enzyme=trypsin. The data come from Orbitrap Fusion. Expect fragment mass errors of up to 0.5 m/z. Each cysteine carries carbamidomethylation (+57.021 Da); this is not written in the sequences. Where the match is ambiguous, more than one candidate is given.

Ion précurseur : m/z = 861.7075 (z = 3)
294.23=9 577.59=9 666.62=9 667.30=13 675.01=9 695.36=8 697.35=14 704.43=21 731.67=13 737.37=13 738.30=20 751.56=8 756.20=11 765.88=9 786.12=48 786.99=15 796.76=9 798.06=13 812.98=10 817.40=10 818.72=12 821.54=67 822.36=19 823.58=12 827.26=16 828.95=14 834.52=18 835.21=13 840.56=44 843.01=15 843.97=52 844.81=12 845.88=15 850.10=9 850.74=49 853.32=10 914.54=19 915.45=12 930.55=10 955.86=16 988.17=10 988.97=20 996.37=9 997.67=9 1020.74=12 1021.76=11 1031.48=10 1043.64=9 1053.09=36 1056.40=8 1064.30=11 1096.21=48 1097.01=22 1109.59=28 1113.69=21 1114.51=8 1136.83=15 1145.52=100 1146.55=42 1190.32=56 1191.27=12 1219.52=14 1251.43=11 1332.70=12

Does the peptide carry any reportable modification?
Yes, modified as follows: oxidation on M7.

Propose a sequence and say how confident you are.
GGDYSEM[Oxidation]SVAYRPSHADATYDFK, 99%

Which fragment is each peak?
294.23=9[y2] 577.59=9[?] 666.62=9[?] 667.30=13[?] 675.01=9[?] 695.36=8[?] 697.35=14[?] 704.43=21[y12²⁺] 731.67=13[?] 737.37=13[?] 738.30=20[b7-H2O] 751.56=8[?] 756.20=11[b7] 765.88=9[?] 786.12=48[y13²⁺] 786.99=15[?] 796.76=9[?] 798.06=13[?] 812.98=10[?] 817.40=10[?] 818.72=12[?] 821.54=67[y14²⁺] 822.36=19[?] 823.58=12[?] 827.26=16[b15²⁺] 828.95=14[?] 834.52=18[?] 835.21=13[?] 840.56=44[?] 843.01=15[?] 843.97=52[?] 844.81=12[?] 845.88=15[?] 850.10=9[?] 850.74=49[?] 853.32=10[?] 914.54=19[y16²⁺] 915.45=12[?] 930.55=10[y8] 955.86=16[b18²⁺] 988.17=10[y17²⁺] 988.97=20[?] 996.37=9[?] 997.67=9[?] 1020.74=12[?] 1021.76=11[?] 1031.48=10[?] 1043.64=9[?] 1053.09=36[?] 1056.40=8[?] 1064.30=11[?] 1096.21=48[y19²⁺] 1097.01=22[?] 1109.59=28[?] 1113.69=21[?] 1114.51=8[?] 1136.83=15[?] 1145.52=100[b21²⁺] 1146.55=42[?] 1190.32=56[?] 1191.27=12[?] 1219.52=14[?] 1251.43=11[y11] 1332.70=12[b12]

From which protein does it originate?
Chorismate synthase (KP509_04G005500, A0A8T2UXA4), residues 147 to 169.

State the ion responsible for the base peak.
m/z 1145.52: b21²⁺, the first 21 residues (GGDYSEMSVAYRPSHADATYD), charge 2+.